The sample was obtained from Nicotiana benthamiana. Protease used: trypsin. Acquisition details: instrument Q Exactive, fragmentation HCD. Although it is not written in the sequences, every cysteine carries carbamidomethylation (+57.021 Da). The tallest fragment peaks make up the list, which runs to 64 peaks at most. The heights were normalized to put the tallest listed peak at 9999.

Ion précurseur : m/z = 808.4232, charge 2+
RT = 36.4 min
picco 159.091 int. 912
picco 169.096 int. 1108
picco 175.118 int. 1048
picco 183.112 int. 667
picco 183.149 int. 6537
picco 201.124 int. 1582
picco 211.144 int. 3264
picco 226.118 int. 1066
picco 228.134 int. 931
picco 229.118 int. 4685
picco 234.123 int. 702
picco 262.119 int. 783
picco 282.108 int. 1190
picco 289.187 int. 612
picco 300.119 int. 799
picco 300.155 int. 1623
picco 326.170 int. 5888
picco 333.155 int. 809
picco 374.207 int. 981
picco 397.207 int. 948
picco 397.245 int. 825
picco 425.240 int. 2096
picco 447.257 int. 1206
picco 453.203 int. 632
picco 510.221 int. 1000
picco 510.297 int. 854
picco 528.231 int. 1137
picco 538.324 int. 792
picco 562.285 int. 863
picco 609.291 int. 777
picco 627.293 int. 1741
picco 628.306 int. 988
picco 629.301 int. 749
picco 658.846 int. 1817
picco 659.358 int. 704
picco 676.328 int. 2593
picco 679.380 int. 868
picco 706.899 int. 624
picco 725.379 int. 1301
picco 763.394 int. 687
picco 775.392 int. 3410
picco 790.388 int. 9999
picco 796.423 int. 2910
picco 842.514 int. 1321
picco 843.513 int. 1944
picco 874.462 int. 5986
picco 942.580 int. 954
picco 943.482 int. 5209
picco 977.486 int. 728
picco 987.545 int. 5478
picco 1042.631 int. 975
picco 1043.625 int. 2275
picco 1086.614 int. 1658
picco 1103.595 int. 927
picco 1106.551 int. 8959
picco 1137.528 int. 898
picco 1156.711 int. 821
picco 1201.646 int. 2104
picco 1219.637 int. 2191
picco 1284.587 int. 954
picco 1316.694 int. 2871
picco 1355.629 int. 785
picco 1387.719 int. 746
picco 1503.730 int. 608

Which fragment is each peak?
725.38: y6+, 796.42: y7+ +A, 943.48: y8+ +F, 1219.64: y10+ +IY, 1316.69: y11+ +P, 658.85: y11++, 1387.72: y12+ +A, 229.12: b2+ +ID, 300.16: b3+ +A, 397.21: b4+ +P, 510.30: b5+ +I, 1106.55: b10+, 201.12: a2+, 333.16: FAN internal, 374.21: PIY internal

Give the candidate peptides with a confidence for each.
IDAPIYFANTSYIK
Reliability: 0.99
Probable co-eluting peptide: DSPLDVIVVNDSGGVK (2+, m/z 807.43): 300.12: b3+, 447.26: y5+, 528.23: b5+, 562.29: y6+, 627.29: b6+, 676.33: y7+, 775.39: y8+, 874.46: y9+, 987.55: y10+, 1086.61: y11+, 1201.65: y12+